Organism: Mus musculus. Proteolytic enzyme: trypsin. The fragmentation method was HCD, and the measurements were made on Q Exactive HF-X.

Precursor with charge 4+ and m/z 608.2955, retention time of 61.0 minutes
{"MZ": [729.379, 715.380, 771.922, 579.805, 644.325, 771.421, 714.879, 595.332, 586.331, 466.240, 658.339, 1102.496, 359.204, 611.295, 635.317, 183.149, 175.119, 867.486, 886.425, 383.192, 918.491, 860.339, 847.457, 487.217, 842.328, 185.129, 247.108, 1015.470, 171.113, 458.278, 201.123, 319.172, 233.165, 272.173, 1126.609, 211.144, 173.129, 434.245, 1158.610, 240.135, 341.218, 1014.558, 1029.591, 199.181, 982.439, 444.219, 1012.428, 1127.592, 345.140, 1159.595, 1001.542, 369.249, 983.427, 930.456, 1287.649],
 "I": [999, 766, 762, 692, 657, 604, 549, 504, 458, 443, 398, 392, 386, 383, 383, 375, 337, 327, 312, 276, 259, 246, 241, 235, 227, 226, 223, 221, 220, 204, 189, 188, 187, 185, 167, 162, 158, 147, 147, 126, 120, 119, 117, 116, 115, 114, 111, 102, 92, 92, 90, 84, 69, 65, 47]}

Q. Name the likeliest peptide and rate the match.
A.
1. QYEEFYIGLEGSFGSKHVSPR: 90%

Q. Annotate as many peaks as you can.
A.
ion	m/z
y1	175.119
y2	272.173
y3	359.204
y4	458.278
y5	595.332
y8	867.486
y8(2+)	434.245
y9	1014.558
y11	1158.610
y11(2+)	579.805
y12	1287.649
y12(2+)	644.325
y14(2+)	729.379
b6	860.339
y12-H2O(2+)	635.317
b6-H2O	842.328
b8-H2O	1012.428

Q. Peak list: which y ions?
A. y1, y2, y3, y4, y5, y8, y9, y11, y12 and y14.

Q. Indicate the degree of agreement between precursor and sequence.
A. The calculated m/z equals 608.2986; accordingly, the error equals -5.0 ppm.

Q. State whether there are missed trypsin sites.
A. 1 found, after K16.